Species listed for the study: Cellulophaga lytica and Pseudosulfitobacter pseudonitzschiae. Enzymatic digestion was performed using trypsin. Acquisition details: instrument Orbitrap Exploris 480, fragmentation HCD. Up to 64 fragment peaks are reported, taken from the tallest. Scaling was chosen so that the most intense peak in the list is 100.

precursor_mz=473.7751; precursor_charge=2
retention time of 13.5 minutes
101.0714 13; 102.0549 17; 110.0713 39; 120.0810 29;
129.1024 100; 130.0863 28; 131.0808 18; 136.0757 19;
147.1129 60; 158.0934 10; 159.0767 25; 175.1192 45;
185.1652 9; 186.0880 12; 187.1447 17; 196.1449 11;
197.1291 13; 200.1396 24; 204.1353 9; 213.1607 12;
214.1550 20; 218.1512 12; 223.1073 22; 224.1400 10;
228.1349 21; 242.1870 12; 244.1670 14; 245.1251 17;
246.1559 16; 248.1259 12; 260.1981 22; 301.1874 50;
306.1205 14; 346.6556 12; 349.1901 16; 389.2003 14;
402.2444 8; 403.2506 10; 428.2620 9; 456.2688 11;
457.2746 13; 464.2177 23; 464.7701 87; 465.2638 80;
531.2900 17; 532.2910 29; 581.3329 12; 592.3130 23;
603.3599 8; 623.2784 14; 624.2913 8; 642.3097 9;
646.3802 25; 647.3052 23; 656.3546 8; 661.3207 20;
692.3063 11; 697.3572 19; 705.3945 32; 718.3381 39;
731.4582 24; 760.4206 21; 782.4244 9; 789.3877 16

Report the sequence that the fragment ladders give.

The neutral mass calculated from the precursor m/z 473.7751 and charge 2+ is 945.536 Da.

The y series goes from the C-terminus, and its starting value is water plus a proton (19.018):
y1 147.1129: +128.0951 = K
y2 218.1512: +71.0383 = A
y3 349.1901: +131.0389 = M
y4 464.2177: +115.0276 = D
y5 592.3130: +128.0953 = K
y6 705.3945: +113.0815 = L/I
Going from the last y ion to the whole peptide (MH+): 241.15 = tentatively L/I + Q, order unknown

These steps get as far as <241.15>LKDMAK, leaving the gaps open. Leu and Ile weigh the same, so both are written L.

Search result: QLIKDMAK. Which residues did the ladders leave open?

The gap of 241.15 is QL, calculated 241.143.
Peptide mass: 945.532 Da (calculated).

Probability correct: 99%
Ion assignments:
mz,ion
101.0714,a1
129.1024,y1-H2O
130.0863,y1-NH3
147.1129,y1
200.1396,y2-H2O
214.1550,a2
218.1512,y2
224.1400,b2-H2O
349.1901,y3
464.2177,y4
464.7701,precursor-H2O^2
465.2638,precursor-NH3^2
581.3329,b5-NH3
592.3130,y5
705.3945,y6
782.4244,b7-H2O